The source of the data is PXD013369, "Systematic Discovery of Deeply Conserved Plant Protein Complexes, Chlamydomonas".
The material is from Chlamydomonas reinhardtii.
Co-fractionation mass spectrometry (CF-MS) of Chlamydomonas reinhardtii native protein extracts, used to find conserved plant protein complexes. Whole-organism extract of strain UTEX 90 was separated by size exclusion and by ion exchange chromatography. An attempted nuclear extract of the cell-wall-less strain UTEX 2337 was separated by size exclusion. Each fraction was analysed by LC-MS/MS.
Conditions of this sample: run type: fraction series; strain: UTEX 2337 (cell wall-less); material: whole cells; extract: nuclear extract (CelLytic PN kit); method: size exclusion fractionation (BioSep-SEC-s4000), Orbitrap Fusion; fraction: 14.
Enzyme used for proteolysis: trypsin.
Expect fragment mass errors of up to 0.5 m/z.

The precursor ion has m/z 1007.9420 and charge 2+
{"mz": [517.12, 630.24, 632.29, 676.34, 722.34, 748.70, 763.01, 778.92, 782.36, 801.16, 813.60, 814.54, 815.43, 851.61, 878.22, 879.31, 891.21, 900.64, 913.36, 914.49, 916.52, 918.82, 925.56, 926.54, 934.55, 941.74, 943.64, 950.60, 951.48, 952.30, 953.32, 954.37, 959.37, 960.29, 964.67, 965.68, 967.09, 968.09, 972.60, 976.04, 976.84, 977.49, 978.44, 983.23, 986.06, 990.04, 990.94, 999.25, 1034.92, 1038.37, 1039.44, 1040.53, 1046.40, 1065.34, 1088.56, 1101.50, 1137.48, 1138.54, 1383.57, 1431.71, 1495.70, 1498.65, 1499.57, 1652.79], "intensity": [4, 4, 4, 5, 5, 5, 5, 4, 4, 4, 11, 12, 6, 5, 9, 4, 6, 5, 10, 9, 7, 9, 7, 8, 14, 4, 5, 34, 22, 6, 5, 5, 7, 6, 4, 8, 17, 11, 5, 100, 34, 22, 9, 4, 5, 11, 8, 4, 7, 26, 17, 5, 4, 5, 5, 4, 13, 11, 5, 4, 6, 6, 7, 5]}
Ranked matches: {"DSADKDM(ox)VVSTQTEEKSE": 0.99}
Chemical formula: C79H131N21O38S; Monoisotopic mass: 2013.8685 Da; Precursor error: +0.5 ppm; Explained intensity: 34%; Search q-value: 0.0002; Protein match: Uncharacterized protein (CHLRE_07g352850v5, A8IUC3); Position in protein: 81-98
Peaks accounted for:
m/z 950.60: y17++
m/z 1038.37: y9
m/z 977.49: b9
m/z 1039.44: y9 isotope
m/z 934.55: b17++ or y8-NH3
m/z 1137.48: y10
m/z 1138.54: y10 isotope
m/z 978.44: b9 isotope
m/z 878.22: b8
m/z 959.37: b9-H2O
m/z 1499.57: y13 isotope
m/z 1498.65: y13
m/z 1495.70: a14
m/z 1383.57: y12
m/z 722.34: y6
m/z 1652.79: b15
m/z 1046.40: b10-H2O
m/z 632.29: b6
m/z 517.12: b5
m/z 879.31: b8 isotope